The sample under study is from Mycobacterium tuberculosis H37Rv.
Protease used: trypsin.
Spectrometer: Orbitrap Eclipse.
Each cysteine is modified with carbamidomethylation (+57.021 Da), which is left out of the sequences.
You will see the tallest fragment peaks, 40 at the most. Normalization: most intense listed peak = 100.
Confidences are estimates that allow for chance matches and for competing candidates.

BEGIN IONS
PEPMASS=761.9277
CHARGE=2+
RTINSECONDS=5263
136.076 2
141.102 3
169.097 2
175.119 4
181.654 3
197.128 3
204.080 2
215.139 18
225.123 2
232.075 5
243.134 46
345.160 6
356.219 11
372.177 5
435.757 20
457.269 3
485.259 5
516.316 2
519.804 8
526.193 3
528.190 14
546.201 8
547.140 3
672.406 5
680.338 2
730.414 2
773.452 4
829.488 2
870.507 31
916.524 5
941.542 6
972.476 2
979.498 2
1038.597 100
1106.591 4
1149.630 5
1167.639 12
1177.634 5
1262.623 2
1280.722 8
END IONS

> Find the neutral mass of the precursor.
1521.841 Da, found by subtracting 1.00728 from the m/z and multiplying the difference by 2.

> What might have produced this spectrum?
{"IEIEPAPTGVELVR": 0.99}

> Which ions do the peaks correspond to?
y1 +R 175.119
y4 +ELV 516.316
y6 +GV 672.406
y7 +T 773.452
y8 +P 870.507
y8^2+ 435.757
y9 +A 941.542
y10 +P 1038.597
y10^2+ 519.804
y11 +E 1167.639
y12 +I 1280.722
b2 +IE 243.134
b3 +I 356.219
b4 +E 485.259
y11-H2O 1149.630
b2-H2O 225.123
a2 215.139
a4 457.269
int. PA-CO 141.102
int. PA 169.097
int. EIE 372.177